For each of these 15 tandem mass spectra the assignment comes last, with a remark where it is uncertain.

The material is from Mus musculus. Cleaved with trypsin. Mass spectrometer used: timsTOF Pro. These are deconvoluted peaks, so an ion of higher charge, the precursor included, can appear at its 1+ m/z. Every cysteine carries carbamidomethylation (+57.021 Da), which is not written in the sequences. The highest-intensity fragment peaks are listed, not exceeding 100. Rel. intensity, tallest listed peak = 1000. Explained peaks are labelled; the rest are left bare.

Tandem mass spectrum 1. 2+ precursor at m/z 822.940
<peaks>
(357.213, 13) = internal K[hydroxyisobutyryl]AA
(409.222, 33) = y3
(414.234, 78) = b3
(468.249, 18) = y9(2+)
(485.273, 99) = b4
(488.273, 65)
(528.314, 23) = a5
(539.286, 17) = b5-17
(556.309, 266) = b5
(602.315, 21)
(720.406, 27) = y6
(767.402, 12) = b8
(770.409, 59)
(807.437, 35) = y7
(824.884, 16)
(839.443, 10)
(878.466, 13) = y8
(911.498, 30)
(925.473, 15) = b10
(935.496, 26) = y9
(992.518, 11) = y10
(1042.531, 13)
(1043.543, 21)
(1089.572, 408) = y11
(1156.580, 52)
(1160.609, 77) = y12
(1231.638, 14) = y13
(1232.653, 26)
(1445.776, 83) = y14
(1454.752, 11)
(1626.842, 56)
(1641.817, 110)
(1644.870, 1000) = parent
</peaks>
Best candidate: AQK[hydroxyisobutyryl]AAPGGASPTIFSR (probable, 90%)

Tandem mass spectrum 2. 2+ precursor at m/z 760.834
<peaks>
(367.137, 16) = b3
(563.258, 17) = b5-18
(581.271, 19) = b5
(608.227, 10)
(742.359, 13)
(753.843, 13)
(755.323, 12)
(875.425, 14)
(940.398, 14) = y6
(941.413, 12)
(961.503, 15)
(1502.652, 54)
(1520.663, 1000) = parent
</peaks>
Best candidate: DHNTIWK[Lactyl]SCCK (unlikely, 35%); or DHNTIWKSCCK[Lactyl] (unlikely, 5%)
The fragments leave the site open.

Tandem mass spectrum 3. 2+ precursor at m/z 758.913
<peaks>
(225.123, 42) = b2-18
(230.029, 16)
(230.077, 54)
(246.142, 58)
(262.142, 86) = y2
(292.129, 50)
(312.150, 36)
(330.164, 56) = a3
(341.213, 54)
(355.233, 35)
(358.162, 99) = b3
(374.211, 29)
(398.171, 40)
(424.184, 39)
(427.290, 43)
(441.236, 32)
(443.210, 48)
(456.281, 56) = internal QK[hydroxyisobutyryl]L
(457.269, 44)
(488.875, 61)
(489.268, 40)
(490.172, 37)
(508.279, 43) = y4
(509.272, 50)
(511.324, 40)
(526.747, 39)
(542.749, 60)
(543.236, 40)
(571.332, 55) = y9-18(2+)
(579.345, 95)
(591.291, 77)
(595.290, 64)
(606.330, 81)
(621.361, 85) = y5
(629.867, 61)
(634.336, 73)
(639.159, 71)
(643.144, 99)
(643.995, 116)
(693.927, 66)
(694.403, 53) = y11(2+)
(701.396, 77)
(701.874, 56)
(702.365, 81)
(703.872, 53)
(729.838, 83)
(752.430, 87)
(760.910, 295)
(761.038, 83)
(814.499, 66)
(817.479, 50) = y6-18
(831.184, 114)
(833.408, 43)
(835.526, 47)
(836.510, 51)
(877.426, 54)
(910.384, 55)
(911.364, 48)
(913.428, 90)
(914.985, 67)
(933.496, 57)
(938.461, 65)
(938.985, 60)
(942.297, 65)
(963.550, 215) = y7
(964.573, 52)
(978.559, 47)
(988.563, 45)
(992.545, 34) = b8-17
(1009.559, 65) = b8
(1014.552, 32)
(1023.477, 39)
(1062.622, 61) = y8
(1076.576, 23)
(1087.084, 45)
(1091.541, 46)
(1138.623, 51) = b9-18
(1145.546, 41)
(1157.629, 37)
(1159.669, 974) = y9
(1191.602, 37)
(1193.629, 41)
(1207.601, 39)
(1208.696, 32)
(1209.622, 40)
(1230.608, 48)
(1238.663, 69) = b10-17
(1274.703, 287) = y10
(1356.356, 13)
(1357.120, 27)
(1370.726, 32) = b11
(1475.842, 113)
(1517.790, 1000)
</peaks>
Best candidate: ELDPVQK[hydroxyisobutyryl]LFVDK (probable, 85%)

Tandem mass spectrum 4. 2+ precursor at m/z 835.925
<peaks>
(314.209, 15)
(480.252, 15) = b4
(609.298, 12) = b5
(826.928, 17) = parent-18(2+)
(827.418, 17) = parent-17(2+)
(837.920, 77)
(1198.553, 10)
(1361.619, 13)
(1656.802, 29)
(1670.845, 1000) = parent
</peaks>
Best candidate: THQLEDDK[hydroxyisobutyryl]MNIIK (unlikely, 30%); or THQLEDDKMNIIK[hydroxyisobutyryl] (unlikely, 5%)
The fragments leave the site open.

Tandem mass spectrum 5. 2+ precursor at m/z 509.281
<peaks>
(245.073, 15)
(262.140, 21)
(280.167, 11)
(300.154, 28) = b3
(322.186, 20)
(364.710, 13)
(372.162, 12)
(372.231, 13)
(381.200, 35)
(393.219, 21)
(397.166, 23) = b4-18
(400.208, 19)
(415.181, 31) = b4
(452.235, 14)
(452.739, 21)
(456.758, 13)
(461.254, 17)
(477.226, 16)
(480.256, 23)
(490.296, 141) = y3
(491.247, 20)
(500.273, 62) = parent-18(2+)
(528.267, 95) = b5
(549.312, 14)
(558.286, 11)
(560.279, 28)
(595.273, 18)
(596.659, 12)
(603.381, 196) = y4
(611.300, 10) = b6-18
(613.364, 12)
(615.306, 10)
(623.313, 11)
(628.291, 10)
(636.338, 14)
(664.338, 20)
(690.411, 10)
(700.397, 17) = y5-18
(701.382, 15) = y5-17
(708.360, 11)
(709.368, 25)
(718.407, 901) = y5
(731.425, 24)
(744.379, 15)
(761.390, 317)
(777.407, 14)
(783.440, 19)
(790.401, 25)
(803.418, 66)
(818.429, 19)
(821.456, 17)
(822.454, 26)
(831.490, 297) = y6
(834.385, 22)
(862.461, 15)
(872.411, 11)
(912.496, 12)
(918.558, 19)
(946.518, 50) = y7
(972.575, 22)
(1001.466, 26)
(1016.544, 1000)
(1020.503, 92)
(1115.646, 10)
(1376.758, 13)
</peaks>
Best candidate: ADIDLTK[hydroxyisobutyryl]R (probable, 85%)

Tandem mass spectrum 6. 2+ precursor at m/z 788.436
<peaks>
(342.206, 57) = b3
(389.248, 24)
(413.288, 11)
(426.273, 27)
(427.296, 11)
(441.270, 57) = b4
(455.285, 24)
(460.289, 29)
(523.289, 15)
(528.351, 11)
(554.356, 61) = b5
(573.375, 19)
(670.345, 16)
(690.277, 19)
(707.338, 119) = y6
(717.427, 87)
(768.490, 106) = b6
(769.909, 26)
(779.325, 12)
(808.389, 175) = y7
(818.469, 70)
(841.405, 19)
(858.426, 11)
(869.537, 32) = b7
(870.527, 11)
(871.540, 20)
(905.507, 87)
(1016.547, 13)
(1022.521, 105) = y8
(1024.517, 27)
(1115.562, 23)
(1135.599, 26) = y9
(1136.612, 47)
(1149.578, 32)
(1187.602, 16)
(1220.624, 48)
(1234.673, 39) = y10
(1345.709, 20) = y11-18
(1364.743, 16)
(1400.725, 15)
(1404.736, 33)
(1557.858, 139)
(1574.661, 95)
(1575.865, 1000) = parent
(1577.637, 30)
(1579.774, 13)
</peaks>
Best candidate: LVEVIK[hydroxyisobutyryl]TPM[Oxidation]TSQK (possible, 40%)

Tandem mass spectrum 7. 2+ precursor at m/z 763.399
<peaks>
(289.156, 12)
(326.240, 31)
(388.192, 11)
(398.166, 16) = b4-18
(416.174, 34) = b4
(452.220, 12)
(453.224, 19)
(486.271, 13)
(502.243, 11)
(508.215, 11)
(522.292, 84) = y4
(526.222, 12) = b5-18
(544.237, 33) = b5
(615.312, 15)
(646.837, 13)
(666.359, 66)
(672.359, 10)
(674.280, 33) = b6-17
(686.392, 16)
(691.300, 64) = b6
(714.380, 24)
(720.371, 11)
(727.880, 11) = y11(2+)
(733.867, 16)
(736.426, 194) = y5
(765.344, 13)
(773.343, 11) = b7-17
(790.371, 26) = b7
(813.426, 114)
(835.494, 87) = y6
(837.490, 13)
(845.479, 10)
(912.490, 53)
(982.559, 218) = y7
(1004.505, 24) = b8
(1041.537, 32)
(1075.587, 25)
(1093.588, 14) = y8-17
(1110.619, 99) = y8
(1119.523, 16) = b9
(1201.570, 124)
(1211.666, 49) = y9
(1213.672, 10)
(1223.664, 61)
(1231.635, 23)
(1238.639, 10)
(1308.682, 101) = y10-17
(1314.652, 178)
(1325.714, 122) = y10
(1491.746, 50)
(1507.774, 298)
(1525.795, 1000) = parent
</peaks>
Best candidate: AENTQFVK[hydroxyisobutyryl]DFLK (probable, 90%)

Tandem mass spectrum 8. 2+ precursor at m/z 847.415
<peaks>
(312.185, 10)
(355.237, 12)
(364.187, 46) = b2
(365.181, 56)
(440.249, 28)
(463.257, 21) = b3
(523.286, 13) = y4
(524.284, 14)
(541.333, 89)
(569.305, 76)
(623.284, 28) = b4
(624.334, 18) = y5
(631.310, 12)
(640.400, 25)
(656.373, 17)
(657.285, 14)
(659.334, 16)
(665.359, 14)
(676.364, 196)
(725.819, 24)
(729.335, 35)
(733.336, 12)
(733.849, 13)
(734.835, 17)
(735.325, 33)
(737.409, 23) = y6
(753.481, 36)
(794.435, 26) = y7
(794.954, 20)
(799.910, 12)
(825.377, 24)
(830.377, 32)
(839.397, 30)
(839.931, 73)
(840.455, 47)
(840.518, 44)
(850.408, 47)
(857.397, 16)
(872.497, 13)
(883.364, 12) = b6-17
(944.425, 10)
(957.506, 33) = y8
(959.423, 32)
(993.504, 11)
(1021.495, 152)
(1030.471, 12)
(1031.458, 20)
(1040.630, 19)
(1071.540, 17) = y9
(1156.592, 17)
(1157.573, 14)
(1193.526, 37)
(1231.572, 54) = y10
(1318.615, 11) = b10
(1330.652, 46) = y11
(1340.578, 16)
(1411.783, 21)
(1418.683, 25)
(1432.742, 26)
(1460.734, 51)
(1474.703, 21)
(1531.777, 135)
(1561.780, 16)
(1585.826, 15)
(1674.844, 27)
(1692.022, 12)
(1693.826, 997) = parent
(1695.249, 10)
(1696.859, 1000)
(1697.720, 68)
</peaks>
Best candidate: YK[Lactyl]VCNYGLTFTQK (possible, 40%)

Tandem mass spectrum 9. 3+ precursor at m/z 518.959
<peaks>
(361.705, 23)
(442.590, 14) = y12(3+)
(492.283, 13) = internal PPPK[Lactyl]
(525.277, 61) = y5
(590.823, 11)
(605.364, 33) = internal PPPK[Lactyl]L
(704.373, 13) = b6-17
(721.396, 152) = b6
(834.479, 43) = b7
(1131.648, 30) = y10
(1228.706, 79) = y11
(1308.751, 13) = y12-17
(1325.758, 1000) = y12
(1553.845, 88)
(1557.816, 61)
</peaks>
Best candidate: TQPPPK[Lactyl]LPVGPSHK (possible, 40%)

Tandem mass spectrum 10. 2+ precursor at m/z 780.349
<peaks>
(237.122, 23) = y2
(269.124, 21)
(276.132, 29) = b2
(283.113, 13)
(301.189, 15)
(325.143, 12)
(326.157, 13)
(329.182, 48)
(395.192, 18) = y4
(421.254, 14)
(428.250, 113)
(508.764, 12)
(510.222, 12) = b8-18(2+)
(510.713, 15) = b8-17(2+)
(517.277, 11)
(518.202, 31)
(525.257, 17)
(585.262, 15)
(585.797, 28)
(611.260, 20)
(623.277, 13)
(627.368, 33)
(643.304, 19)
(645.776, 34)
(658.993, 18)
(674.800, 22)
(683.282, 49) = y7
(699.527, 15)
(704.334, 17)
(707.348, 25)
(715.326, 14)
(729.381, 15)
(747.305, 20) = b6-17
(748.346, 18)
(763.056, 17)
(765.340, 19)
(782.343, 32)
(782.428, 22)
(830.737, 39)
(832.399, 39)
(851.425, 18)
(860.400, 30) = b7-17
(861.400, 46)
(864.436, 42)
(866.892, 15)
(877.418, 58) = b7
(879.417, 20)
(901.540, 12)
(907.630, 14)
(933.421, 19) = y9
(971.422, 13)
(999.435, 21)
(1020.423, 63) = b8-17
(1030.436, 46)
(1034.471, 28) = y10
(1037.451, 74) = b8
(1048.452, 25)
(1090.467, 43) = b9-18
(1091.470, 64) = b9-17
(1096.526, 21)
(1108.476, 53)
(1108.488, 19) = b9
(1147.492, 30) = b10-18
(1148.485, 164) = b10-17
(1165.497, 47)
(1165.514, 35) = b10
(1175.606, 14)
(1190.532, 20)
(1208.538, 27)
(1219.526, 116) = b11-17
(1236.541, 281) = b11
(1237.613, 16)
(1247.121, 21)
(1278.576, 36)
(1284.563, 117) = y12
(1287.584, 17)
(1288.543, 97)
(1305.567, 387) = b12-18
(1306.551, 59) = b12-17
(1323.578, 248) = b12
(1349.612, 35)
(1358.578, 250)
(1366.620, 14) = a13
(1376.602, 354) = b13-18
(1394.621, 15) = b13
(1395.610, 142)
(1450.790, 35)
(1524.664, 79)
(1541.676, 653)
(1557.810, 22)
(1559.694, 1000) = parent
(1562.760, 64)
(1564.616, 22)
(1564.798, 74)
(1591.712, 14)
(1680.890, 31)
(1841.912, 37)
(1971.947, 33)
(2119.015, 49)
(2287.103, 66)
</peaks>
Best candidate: QFSYTHICAGASAF (confident, 99%)

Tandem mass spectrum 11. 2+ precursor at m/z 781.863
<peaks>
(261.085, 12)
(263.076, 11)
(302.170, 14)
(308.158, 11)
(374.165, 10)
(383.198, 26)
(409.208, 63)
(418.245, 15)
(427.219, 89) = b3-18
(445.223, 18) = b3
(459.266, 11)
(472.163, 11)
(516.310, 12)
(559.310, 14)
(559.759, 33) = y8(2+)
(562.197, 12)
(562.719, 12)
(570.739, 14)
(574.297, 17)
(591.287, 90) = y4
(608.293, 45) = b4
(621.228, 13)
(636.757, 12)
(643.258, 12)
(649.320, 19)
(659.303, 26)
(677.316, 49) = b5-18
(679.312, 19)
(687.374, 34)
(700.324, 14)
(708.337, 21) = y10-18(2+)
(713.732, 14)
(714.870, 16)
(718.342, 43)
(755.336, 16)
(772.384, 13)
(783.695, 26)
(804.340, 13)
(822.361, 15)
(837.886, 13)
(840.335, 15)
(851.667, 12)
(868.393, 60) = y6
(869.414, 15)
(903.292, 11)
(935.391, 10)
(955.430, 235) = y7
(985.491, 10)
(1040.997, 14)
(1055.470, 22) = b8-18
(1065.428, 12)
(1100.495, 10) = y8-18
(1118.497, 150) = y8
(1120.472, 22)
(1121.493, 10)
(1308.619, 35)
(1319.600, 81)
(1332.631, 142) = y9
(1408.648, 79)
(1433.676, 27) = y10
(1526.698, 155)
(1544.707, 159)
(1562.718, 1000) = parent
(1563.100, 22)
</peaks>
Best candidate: ETK[hydroxyisobutyryl]YSYNTEWR (probable, 90%)

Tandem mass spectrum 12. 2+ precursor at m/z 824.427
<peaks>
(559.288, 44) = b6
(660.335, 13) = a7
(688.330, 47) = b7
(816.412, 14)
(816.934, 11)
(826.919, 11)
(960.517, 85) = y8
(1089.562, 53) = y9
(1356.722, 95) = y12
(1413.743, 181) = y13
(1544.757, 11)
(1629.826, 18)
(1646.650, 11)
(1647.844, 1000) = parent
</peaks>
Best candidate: AYGPGIEPTGNMVK[hydroxyisobutyryl]K (unlikely, 35%)

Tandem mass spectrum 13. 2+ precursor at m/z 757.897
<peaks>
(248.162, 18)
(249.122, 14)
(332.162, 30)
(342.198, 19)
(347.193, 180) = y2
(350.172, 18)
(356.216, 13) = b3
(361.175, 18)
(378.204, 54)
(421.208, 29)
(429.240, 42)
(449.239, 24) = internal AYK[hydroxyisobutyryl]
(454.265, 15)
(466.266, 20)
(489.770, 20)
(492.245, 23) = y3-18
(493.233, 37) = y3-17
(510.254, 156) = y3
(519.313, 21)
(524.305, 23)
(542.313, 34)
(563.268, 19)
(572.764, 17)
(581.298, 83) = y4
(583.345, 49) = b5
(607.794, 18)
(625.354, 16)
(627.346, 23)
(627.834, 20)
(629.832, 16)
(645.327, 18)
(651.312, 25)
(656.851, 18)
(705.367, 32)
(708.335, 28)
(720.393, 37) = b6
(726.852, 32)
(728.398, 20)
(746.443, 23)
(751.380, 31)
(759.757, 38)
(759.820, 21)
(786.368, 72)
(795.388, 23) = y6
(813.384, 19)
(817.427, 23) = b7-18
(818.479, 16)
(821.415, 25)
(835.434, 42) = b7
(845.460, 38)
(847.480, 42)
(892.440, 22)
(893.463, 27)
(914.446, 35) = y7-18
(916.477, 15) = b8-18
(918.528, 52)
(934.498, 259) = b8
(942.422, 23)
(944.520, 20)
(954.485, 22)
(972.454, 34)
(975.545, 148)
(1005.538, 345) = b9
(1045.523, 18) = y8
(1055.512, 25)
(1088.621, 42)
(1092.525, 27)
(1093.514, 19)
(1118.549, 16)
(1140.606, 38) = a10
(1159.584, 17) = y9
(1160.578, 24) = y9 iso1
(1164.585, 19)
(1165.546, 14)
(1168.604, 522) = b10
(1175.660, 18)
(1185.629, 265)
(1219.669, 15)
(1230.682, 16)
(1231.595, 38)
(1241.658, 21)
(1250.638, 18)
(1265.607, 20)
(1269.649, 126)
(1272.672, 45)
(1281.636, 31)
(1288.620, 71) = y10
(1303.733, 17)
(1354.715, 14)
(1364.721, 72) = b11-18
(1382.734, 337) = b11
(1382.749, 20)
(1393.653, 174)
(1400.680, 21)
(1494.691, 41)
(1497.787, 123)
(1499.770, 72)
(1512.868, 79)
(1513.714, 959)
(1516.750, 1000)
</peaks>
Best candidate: IIENLHDVAYK[hydroxyisobutyryl]N (probable, 90%)

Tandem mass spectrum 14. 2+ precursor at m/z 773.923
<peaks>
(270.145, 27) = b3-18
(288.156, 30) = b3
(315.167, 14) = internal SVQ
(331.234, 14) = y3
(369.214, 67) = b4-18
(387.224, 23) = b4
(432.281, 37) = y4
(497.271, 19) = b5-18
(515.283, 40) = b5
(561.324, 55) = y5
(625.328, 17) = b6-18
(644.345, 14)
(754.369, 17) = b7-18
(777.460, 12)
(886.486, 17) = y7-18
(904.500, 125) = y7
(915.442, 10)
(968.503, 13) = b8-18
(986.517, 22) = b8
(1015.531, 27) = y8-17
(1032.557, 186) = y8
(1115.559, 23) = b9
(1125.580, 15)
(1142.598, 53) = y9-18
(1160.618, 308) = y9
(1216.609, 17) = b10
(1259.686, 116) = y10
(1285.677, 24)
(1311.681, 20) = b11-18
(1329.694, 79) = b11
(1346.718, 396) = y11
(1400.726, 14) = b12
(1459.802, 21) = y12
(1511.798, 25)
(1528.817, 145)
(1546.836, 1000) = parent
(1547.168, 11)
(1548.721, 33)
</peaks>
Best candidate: SISVQQEK[hydroxyisobutyryl]ETIAK (probable, 90%)

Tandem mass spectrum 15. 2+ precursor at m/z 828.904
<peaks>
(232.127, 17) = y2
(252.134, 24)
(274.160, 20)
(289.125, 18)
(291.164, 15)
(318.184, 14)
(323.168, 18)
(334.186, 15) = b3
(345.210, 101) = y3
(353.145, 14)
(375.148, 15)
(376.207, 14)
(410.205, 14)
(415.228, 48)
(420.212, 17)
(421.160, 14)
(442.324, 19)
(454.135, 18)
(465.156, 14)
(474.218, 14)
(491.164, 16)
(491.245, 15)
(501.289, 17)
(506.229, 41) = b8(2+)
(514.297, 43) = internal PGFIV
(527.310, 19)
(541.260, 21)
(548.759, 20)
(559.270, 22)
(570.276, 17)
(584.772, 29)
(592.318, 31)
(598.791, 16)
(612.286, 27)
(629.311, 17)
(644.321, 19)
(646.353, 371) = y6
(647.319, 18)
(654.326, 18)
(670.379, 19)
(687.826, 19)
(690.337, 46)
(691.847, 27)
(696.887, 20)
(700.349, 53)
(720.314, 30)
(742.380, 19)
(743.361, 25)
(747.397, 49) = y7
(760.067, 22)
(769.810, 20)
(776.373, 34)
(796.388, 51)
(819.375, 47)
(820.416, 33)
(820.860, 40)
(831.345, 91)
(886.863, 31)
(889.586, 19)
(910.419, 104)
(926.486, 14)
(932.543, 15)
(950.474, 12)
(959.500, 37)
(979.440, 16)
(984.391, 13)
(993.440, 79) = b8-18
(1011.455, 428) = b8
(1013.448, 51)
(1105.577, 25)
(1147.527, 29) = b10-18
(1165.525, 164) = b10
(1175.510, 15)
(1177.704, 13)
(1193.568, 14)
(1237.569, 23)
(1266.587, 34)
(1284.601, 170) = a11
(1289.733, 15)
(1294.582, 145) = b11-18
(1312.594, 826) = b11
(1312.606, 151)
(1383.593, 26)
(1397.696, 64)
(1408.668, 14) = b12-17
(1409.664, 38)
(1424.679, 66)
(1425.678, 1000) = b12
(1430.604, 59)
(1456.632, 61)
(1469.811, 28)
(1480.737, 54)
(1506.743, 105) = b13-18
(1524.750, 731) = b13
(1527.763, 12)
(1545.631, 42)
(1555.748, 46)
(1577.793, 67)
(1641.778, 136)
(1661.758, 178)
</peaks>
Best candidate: HPVSCK[hydroxyisobutyryl]DTPGFIVN (probable, 90%)